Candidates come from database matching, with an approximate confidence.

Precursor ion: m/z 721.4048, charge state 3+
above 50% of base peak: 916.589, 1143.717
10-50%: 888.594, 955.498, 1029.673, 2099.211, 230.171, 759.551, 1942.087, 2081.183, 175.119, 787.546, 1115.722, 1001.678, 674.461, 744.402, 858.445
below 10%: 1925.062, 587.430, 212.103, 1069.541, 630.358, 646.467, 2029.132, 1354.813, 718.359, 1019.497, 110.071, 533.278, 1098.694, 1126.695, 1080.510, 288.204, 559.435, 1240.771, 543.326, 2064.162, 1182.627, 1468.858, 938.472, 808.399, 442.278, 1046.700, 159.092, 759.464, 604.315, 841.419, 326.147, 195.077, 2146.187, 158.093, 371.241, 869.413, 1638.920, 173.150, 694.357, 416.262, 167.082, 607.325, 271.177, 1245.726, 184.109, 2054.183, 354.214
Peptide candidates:
#1 [+229.1629]-K[+229.1629]SLELNPNNSTAM[+15.9949]LR [very strong]
Elemental formula: C86[13C]8H162N24[15N]2O29S
Precursor error: -0.2 ppm
Protein match: Protein SGT1 homolog (SUGT1, Q9Y2Z0)
Position in protein: 70-84
Measured neutral mass: 2161.193 Da
Explained peaks: [(916.589, "b4"), (1143.717, "b6"), (888.594, "a4"), (955.498, "y9-CH4SO"), (1029.673, "b5"), (230.171, "whole tag"), (759.551, "a3"), (175.119, "y1"), (787.546, "b3"), (1115.722, "a6"), (1001.678, "a5"), (674.461, "b2"), (744.402, "y7-CH4SO"), (858.445, "y8-CH4SO"), (587.430, "b1"), (212.103, "int. NP"), (1069.541, "y10-CH4SO"), (630.358, "y6-CH4SO"), (646.467, "a2"), (1354.813, "b8"), (1019.497, "y9"), (1126.695, "b6-NH3"), (288.204, "y2"), (559.435, "a1"), (1240.771, "b7"), (543.326, "y5-CH4SO"), (1182.627, "y11-CH4SO"), (1468.858, "b9"), (808.399, "y7"), (442.278, "y4-CH4SO"), (326.147, "int. NPN"), (158.093, "y1-NH3"), (371.241, "y3-CH4SO"), (1638.920, "b11-H2O"), (694.357, "y6"), (607.325, "y5"), (271.177, "y2-NH3"), (184.109, "int. NP-CO")]

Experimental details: Organism: Homo sapiens. Experimental condition: strain: iPSC line with NKX2-1 GFP and SFTPC tdTomato reporters; material: iPSC-derived alveolar epithelial type 2 cells; genotype: doxycycline-inducible KRAS G12D in AAVS1; extract: whole proteome; tmt mix: doxycycline vs vehicle. Proteolysis: trypsin. Which instrument? Q Exactive HF-X. Peaks come from MaxQuant's processed lists, in which most multiply charged fragments are given as 1+.